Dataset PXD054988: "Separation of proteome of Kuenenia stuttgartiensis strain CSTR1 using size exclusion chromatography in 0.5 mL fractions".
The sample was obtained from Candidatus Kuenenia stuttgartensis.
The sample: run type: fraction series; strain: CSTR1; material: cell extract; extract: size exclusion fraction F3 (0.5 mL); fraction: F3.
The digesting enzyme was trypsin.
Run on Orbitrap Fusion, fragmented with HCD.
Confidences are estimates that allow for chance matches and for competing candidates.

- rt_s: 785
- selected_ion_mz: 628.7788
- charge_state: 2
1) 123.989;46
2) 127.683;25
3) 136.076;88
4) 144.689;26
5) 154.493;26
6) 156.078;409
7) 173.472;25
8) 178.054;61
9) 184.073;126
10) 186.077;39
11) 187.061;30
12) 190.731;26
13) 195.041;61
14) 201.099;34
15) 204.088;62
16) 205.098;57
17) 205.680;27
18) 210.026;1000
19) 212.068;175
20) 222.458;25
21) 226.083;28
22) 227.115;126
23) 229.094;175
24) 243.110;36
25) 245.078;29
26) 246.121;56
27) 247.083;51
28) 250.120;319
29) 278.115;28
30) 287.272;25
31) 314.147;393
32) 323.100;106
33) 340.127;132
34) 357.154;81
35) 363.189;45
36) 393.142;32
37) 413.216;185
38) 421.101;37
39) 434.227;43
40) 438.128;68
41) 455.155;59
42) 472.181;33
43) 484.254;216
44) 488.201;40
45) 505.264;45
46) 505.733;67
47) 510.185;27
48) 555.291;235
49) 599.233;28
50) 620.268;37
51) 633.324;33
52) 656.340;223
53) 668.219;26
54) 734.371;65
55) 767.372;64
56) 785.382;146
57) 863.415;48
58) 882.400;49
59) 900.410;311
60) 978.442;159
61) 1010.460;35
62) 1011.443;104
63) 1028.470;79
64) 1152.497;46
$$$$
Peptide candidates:
  NNQDETAAVSAH - secure, 99%
Formula: C49H77N17O22
Mass error: +0.1 ppm
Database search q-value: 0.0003
Residues the ladder does not order: none
Fragment annotation:
ion	m/z
y1	156.078
a2	201.099
b2-17	212.068
y2	227.115
b2	229.094
NQ internal	243.110
DE internal	245.078
y3	314.147
b3-17	340.127
b3	357.154
y4	413.216
b4-17	455.155
b4	472.181
y5	484.254
y10-18(2+)	505.733
y6	555.291
precursor-17(2+)	620.268
y7	656.340
y8-18	767.372
y8	785.382
y9-18	882.400
y9	900.410
y10-18	1010.460
y10-17	1011.443
y10	1028.470